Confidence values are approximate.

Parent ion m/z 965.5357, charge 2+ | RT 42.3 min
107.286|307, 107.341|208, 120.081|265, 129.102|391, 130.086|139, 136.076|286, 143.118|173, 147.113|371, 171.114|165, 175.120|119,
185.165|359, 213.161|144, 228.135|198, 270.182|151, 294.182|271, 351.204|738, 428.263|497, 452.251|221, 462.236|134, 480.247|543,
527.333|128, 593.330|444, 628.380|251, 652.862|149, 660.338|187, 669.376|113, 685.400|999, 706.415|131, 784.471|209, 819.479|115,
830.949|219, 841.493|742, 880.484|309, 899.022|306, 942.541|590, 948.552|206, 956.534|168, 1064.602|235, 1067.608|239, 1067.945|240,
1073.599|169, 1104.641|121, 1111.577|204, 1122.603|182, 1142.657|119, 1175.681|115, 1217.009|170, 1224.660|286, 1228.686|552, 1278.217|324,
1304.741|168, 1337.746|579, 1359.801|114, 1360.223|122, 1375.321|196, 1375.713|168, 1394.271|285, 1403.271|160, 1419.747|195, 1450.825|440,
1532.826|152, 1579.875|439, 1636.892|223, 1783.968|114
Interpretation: GIVQLDEARELIIEGFK [secure]
Modifications: none
Formula: C87H144N22O27
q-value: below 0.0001
From protein: Elongation factor 2 (fusA, Q6LXI2)
Taxon: Methanococcus maripaludis
Measured neutral mass: 1929.057 Da
Peak labels:
y3 351.204
b12 1337.746
y4 480.247
y5 593.330
b13 1450.825
b14 1579.875
y1-18 129.102
y1 147.113
internal IV-28 185.165
y15^2+ 880.484
b11 1224.660
y2 294.182
imm(F) 120.081
b15 1636.892
y14^2+ 830.949
y8 948.552
b10 1111.577
internal VQ 228.135
y12 1419.747
a2 143.118
precursor-18^2+ 956.534
b2 171.114
y13 1532.826
b3 270.182
y11^2+ 652.862
internal IV 213.161
y1-17 130.086
y4-18 462.236
y6 706.415
y9 1104.641
y10 1175.681
b16 1783.968
b12^2+ 669.376

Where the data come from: Organisms in this study: Nitratidesulfovibrio vulgaris str. Hildenborough and Methanococcus maripaludis S2. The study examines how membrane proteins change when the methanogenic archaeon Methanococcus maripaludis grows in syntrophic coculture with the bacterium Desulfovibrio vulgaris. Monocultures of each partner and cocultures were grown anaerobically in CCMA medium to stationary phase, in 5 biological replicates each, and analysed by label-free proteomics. Sample details: treatment: monoculture; material: whole cells; medium: CCMA medium, anaerobic, 37 °C; time: stationary phase. Protein cleavage by trypsin. Tandem mass spectra were obtained on Orbitrap Exploris 480 by means of HCD fragmentation.